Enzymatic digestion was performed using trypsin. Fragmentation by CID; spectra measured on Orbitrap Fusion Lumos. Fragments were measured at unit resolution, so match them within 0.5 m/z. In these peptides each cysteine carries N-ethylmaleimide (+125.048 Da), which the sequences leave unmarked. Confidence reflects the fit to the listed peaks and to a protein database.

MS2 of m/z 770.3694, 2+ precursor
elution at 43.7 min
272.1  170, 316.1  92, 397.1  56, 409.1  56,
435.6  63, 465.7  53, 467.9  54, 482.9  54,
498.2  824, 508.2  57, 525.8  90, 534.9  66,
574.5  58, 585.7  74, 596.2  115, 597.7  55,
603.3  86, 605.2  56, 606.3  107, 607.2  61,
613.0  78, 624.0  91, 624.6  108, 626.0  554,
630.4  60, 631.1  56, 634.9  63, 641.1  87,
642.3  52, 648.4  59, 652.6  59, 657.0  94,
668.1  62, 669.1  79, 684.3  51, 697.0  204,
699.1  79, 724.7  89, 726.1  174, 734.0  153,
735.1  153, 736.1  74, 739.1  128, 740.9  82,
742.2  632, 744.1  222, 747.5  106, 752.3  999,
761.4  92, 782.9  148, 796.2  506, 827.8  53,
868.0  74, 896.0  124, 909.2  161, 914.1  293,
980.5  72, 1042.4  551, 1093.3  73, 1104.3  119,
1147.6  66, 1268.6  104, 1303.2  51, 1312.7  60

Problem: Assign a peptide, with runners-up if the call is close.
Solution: EDADEALGLQPEPR
Match probability: 0.99
Competing matches: n/a

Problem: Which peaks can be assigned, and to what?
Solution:
m/z 272.1: y(2)
m/z 498.2: y(4)
m/z 626.0: y(5)
m/z 739.1: y(6)
m/z 796.2: y(7)
m/z 909.2: y(8)
m/z 980.5: y(9)
m/z 316.1: b(3)
m/z 744.1: b(7)
m/z 914.1: b(9)
m/z 1042.4: b(10)
m/z 1268.6: b(12)
m/z 613.0: b(6)-H2O
m/z 726.1: b(7)-H2O
m/z 761.4: precursor-H2O(2+)

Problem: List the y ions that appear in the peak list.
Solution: y2, y4, y5, y6, y7, y8 and y9.